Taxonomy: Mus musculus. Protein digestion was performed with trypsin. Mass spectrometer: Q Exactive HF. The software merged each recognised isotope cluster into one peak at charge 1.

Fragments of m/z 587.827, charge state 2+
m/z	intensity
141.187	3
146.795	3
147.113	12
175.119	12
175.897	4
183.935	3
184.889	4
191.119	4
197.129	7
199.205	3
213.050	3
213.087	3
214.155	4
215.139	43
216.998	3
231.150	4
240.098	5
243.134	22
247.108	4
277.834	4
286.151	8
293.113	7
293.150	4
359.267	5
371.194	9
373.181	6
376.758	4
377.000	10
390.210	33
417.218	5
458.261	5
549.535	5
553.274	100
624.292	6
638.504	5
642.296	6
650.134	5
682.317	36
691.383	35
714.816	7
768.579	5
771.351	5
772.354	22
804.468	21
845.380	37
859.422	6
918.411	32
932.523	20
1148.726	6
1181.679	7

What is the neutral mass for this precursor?
1173.639 Da; that is (m/z − 1.00728) times 2.

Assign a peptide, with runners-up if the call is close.
IEQLSNMIVK
Confidence: 0.99

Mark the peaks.
147.113 y(1) +K, 359.267 y(3) +IV, 691.383 y(6) +SNM, 804.468 y(7) +L, 932.523 y(8) +Q, 243.134 b(2) +IE, 371.194 b(3) +Q, 458.261 y(8)-NH3++, 215.139 a(2)

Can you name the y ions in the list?
y1, y3, y6, y7 and y8.

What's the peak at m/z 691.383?
m/z 691.383: y(6), the last 6 residues (SNMIVK), charge 1+.

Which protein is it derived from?
Transforming growth factor beta-2 proprotein (Tgfb2, P27090), residues 400 to 409.

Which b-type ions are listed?
b2 and b3.